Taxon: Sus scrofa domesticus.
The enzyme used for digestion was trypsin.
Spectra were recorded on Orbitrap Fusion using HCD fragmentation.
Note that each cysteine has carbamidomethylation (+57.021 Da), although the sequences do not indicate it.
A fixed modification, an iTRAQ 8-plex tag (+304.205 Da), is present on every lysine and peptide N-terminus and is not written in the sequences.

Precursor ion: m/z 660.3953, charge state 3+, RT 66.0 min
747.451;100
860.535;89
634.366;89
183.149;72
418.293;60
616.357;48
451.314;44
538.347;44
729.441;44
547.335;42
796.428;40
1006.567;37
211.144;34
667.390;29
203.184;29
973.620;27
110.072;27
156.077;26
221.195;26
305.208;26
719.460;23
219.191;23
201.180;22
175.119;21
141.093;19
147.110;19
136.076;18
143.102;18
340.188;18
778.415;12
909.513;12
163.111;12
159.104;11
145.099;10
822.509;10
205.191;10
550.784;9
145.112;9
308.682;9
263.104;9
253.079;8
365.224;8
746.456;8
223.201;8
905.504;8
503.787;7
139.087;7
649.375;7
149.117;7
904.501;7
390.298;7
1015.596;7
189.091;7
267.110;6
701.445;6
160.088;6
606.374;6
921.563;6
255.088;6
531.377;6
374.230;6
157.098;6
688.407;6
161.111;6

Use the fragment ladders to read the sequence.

The precursor appears at m/z 660.3953 with charge 3+; its neutral mass is 1978.164 Da.

y ladder, starting at 19.018 for water plus a proton, read from the C-terminus:
y1 451.314: +432.296 = K(+304.21)
y2 538.347: +87.033 = S
y3 667.390: +129.043 = E
y4 796.428: +129.038 = E
y5 909.513: +113.085 = L/I
y6 1006.567: +97.054 = P
Mass difference, last y ion to MH+: 972.60 = a gap that this step does not resolve

b series, read from the N-terminus, starting from a proton (1.007):
b1 418.293: +417.286 = L/I with the terminal +304.21
b2 547.335: +129.042 = E
b3 634.366: +87.031 = S
b4 747.451: +113.085 = L/I
b5 860.535: +113.084 = L/I
b6 973.620: +113.085 = L/I

Sequence matched: LESIILPIEESK (theoretical mass 1978.181 Da). The mass differences alone cannot distinguish L from I.

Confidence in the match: 0.99
Annotated peaks:
451.31 → y1 +K
538.35 → y2 +S
667.39 → y3 +E
796.43 → y4 +E
909.51 → y5 +I
1006.57 → y6 +P
503.79 → y6^2+
418.29 → b1 +L
547.34 → b2 +E
634.37 → b3 +S
747.45 → b4 +I
860.54 → b5 +I
973.62 → b6 +L
649.38 → y3-H2O
778.42 → y4-H2O
616.36 → b3-H2O
729.44 → b4-H2O
390.30 → a1
606.37 → a3
719.46 → a4
183.15 → int. LP-CO
211.14 → int. LP
340.19 → int. PIE
305.21 → cleaved tag